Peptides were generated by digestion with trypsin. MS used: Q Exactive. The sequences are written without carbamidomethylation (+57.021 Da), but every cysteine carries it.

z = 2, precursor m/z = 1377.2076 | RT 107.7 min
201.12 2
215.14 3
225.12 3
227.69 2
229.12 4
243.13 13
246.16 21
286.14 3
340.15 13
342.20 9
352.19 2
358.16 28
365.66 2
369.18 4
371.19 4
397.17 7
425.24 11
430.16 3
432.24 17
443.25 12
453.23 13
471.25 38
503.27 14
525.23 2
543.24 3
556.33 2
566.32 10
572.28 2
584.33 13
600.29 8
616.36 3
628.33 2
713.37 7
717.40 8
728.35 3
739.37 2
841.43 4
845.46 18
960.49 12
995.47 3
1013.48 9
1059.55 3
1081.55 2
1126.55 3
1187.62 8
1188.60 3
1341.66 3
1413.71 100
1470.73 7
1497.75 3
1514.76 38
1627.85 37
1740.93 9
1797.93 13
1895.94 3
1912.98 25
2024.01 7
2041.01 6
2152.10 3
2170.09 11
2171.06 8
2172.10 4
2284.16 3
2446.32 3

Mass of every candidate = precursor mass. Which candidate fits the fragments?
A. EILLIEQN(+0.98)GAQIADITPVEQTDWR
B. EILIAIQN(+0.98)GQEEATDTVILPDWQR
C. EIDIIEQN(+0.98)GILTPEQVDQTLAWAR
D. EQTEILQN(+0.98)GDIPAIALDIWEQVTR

C, i.e. EIDIIEQN(+0.98)GILTPEQVDQTLAWAR.

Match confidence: 99%
Interpreted peaks: int. ID-CO 201.12; a2 215.14; b2-H2O 225.12; int. ID 229.12; b2 243.13; y2 246.16; int. N(+0.98)GI 286.14; b3-H2O 340.15; int. IDI 342.20; b3 358.16; int. IEQ 371.19; int. EQN(+0.98)G 430.16; y3 432.24; a4 443.25; b4-H2O 453.23; b4 471.25; y4 503.27; a5 556.33; b5-H2O 566.32; b5 584.33; y5 616.36; b6 713.37; y6 717.40; b7 841.43; y7 845.46; y8 960.49; b9-H2O 995.47; b9 1013.48; y9 1059.55; b10 1126.55; y10 1187.62; y12 1413.71; y13-NH3 1497.75; y13 1514.76; y14 1627.85; y15 1740.93; y16 1797.93; y17-NH3 1895.94; y17 1912.98; y18-NH3 2024.01; y19 2170.09